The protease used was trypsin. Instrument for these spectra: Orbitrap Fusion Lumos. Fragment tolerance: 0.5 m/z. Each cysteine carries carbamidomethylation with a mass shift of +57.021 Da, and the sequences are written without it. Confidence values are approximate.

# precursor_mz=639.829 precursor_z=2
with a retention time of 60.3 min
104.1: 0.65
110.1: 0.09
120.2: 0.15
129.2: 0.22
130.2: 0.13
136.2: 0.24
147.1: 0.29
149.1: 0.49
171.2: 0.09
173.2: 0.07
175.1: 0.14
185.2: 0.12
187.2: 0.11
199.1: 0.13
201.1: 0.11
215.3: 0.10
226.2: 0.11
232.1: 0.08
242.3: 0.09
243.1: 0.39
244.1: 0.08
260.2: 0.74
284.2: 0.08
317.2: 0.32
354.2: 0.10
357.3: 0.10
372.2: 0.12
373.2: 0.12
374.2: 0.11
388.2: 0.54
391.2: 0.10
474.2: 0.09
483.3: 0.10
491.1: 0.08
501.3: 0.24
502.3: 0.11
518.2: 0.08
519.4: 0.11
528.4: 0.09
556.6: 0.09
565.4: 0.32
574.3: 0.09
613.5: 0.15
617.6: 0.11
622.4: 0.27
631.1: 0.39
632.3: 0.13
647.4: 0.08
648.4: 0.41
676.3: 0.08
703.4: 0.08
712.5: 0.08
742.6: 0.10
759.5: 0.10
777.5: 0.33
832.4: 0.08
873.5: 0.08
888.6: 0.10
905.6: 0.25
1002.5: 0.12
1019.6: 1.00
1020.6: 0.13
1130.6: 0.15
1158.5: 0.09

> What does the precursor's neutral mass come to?
Mass (neutral) 1277.643 Da, computed as (m/z − 1.00728) × 2.

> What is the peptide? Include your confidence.
MQNQEFIAGLK, probability 99%

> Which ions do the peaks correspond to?
120.2 [imm. F], 129.2 [y1-H2O], 147.1 [y1], 232.1 [a2], 243.1 [b2-NH3], 260.2 [y2], 317.2 [y3], 388.2 [y4], 474.2 [a4], 501.3 [y5], 565.4 [y10-H2O 2+], 574.3 [y10 2+], 631.1 [p-H2O 2+], 648.4 [y6], 759.5 [y7-H2O], 777.5 [y7], 873.5 [b7-H2O], 905.6 [y8], 1002.5 [y9-NH3], 1019.6 [y9], 1020.6 [y9 M+1], 1130.6 [y10-NH3]

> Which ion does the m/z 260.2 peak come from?
It is y2 at m/z 260.2: the last 2 residues (LK), charge 1+.

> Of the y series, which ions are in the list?
y1, y2, y3, y4, y5, y6, y7, y8, y9 and y10.

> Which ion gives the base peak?
m/z 1019.6 is due to y9, that is, the last 9 residues (NQEFIAGLK), charge 1+.